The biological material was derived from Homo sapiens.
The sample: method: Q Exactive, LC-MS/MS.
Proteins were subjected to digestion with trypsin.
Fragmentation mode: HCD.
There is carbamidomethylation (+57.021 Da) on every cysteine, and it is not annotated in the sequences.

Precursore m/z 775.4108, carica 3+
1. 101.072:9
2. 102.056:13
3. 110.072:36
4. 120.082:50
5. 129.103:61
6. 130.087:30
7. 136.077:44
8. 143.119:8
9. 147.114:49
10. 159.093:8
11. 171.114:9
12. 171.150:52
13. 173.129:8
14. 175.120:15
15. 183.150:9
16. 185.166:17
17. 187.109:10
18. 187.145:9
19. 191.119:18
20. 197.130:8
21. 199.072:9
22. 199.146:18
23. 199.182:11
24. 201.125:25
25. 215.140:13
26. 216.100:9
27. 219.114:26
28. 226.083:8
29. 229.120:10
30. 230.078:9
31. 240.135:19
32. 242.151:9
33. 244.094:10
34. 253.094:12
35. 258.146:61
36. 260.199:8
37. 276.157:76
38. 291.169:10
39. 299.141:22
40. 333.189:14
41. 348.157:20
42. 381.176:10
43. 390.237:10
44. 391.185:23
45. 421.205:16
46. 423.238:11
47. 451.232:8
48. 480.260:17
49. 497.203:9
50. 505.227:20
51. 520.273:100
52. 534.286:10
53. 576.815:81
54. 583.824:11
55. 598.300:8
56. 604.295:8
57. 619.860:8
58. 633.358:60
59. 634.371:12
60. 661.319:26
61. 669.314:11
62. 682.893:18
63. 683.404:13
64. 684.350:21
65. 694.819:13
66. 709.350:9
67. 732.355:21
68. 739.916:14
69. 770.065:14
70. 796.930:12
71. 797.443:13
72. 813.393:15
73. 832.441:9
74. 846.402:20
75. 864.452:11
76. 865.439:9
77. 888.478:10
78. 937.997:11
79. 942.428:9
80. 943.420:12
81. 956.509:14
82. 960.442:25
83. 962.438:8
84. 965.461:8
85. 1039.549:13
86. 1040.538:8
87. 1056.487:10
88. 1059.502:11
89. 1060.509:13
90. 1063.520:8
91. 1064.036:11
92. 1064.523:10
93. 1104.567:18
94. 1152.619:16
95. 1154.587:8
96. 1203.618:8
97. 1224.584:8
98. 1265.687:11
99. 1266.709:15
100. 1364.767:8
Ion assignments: [(147.114, "y1"), (276.157, "y2"), (391.185, "y3"), (505.227, "y4"), (604.295, "y5"), (661.319, "y6"), (732.355, "y7"), (846.402, "y8"), (960.442, "y9"), (1059.502, "y10"), (199.146, "b2"), (451.232, "b4"), (598.300, "b5"), (1039.549, "b9"), (520.273, "b9^2+"), (1152.619, "b10"), (576.815, "b10^2+"), (1265.687, "b11"), (633.358, "b11^2+"), (1364.767, "b12"), (682.893, "b12^2+"), (739.916, "b13^2+"), (796.930, "b14^2+"), (832.441, "b15^2+"), (129.103, "y1-18"), (130.087, "y1-17"), (258.146, "y2-18"), (942.428, "y9-18"), (943.420, "y9-17"), (1154.587, "y11-18"), (1104.567, "y20-17^2+"), (171.150, "a2"), (423.238, "a4"), (201.125, "int(LD-28)"), (229.120, "int(LD)"), (230.078, "int(NN[Deamidated])"), (253.094, "int(DH)"), (102.056, "E immonium"), (110.072, "H immonium"), (120.082, "F immonium"), (1060.509, "y10 M+1")]
Proposed sequence: VVDHFGRLDILVNNAGVNN[Deamidated]EK [99%]
Mods: deamidation on N19 | Formula: C101H162N30O33 | Theoretical neutral mass: 2323.1921 Da | Precursor mass error: +8.0 ppm | From protein: 15-hydroxyprostaglandin dehydrogenase [NAD(+)] (HPGD, P15428) | Location: 78-98 | Neutral mass: 2323.211 Da | Residues whose order the peaks leave open: D3-H4, G6-D9